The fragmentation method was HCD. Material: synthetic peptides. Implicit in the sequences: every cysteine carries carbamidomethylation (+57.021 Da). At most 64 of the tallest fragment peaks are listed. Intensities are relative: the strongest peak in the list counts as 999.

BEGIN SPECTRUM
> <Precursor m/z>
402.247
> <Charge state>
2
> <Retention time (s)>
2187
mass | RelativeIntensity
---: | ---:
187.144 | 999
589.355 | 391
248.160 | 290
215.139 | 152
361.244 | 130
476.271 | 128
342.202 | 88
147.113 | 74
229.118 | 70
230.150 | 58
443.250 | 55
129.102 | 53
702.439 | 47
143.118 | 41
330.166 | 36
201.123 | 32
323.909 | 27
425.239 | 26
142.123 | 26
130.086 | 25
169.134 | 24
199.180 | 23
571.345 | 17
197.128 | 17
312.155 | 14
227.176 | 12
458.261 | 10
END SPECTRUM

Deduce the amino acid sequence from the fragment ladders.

The neutral mass calculated from the precursor m/z 402.247 and charge 2+ is 802.479 Da.

y ladder, starting at 19.018 for water plus a proton, read from the C-terminus:
y1 147.113: +128.095 = K
y2 248.160: +101.047 = T
y3 361.244: +113.084 = L/I
y4 476.271: +115.027 = D
y5 589.355: +113.084 = L/I
y6 702.439: +113.084 = L/I
Gap from the last y ion to MH+: 101.05 = T

b ions, from the N-terminus, starting at a proton (1.007):
b2 215.139: +214.132 = perhaps L/I + T (order unknown)
b4 443.250: +228.111 = perhaps D + L/I, or E + V, or M + P (order unknown)
What is left from the last b ion to MH+ less water: 342.23 = residues left unassigned

The match is TLLDITK (calculated mass 802.480 Da). The mass differences alone cannot distinguish L from I.

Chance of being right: 0.99
Marked peaks: 129.102 = y1-H2O, 130.086 = y1-NH3, 147.113 = y1, 187.144 = a2, 197.128 = b2-H2O, 199.180 = internal LL-CO, 201.123 = internal LD-CO, 215.139 = b2, 227.176 = internal LL, 229.118 = internal LD, 230.150 = y2-H2O, 248.160 = y2, 312.155 = internal DIT-H2O, 330.166 = internal DIT, 342.202 = internal LLD, 361.244 = y3, 425.239 = b4-H2O, 443.250 = b4, 458.261 = y4-H2O, 476.271 = y4, 571.345 = y5-H2O, 589.355 = y5, 702.439 = y6